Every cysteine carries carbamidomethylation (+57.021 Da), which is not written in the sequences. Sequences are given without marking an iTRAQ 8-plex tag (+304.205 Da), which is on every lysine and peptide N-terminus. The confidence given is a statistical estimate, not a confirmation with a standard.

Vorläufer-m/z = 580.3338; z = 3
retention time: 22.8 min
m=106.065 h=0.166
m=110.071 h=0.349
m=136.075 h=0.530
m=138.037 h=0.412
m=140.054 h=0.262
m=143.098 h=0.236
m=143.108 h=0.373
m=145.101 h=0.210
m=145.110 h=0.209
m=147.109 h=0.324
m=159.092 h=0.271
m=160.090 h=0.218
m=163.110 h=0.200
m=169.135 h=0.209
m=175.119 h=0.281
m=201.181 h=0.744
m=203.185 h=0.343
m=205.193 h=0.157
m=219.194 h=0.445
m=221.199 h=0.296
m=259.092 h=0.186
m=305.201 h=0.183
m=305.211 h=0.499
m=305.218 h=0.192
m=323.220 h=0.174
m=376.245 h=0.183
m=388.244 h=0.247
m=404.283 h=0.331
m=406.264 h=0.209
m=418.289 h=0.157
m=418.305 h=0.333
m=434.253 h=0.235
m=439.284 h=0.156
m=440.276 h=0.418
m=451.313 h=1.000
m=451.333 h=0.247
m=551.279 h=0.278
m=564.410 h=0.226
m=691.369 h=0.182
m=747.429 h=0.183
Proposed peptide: MDM[Oxidation]KASK
Confidence in the match: 35%
Also possible: MDAVPVEELK, probability 25%
The evidence is split between these peptides.
Peak assignments under the best match:
y(1): 451.313
intact tag: 305.211
b(2): 551.279
y(3)++: 305.201

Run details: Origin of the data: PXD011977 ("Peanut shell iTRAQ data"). The sample analysed here came from Arachis hypogaea. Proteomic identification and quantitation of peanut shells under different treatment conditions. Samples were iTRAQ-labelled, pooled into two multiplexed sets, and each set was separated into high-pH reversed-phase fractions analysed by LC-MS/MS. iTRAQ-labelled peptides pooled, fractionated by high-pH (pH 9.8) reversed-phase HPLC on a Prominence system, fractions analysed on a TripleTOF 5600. Enzymatic digestion was performed using trypsin. The data come from TripleTOF 5600.